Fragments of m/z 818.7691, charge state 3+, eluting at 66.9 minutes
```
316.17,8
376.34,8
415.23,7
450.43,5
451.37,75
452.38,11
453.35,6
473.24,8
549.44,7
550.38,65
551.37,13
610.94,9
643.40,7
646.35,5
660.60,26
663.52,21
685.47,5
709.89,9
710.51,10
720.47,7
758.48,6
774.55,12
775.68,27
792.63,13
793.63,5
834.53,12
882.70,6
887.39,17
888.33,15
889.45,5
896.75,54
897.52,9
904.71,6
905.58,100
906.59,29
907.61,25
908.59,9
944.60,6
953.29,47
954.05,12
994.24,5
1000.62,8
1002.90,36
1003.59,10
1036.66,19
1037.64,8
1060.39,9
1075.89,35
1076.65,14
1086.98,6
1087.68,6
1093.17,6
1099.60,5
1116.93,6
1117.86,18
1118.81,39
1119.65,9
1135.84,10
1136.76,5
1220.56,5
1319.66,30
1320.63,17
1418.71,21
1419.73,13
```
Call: (itraq8)-AGTGENAPW(diox)VVEDELVK(itraq8) (leaning)
Neutral mass: 2453.285 Da
Fragment assignments:
451.37,y1
550.38,y2
663.52,y3
792.63,y4
1036.66,y6
1135.84,y7
775.68,y10(2+)
376.34,b1
720.47,b5
834.53,b6
905.58,b7
1220.56,b9
610.94,b9(2+)
1319.66,b10
660.60,b10(2+)
1418.71,b11
709.89,b11(2+)
896.75,b14(2+)
953.29,b15(2+)
1002.90,b16(2+)
646.35,y3-NH3
415.23,b2-H2O
774.55,b12(2+) or y4-H2O
887.39,b7-H2O or b14-H2O(2+)
452.38,y1+i
551.37,y2+i
793.63,y4+i
906.59,b7+i
1037.64,y6+i
1136.76,y7+i
1320.63,b10+i
1419.73,b11+i

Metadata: The sample derives from Rattus rattus. Sample conditions: material: INS-1E insulinoma cells; strain: INS-1E. Digest: trypsin. Instrument: LTQ Orbitrap Velos; fragmentation: CID. Low-resolution MS/MS; allow 0.5 m/z on fragment masses.